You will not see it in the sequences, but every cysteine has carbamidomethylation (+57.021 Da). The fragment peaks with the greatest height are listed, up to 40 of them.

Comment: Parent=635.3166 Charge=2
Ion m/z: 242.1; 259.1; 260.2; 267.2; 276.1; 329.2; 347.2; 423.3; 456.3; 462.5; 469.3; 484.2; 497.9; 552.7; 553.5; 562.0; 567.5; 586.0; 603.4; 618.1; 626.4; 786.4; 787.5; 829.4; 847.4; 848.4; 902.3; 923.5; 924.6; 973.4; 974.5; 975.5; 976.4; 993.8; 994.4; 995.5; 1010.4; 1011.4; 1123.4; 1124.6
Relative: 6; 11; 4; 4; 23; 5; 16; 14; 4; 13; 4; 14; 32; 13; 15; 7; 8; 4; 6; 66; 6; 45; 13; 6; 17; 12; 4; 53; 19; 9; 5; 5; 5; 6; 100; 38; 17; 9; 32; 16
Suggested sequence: FQAHFSEYLK
Reliability: 99%
Mods: none
Elemental formula: C61H84N14O16
Error: -0.3 ppm
Share of listed intensity explained: 77%
Backbone bonds with an ion: 7 of 9
Neutral mass: 1268.619 Da
Order not shown by the fragments: F5-E7
Ions assigned: 242.1 (y2-H2O), 259.1 (b2-NH3), 276.1 (b2), 329.2 (b3-H2O), 347.2 (b3), 423.3 (y3), 456.3 (a4), 462.5 (y7++), 484.2 (b4), 497.9 (y8++), 562.0 (y9++), 603.4 (a5), 626.4 (precursor-H2O++), 786.4 (y6), 787.5 (y6 isotope), 829.4 (b7-H2O), 847.4 (b7), 923.5 (y7), 924.6 (y7 isotope), 976.4 (y8-H2O), 994.4 (y8), 995.5 (y8 isotope), 1010.4 (b8), 1011.4 (b8 isotope), 1123.4 (b9), 1124.6 (b9 isotope)

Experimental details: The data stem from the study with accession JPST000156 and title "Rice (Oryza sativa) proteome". Source species: Oryza sativa. Recorded for this sample: material: undifferentiated cultured cells; extract: tryptic digest. Proteins were proteolysed with trypsin. MS/MS acquired on LTQ Orbitrap. Fragment masses are of low resolution, good to about 0.5 m/z.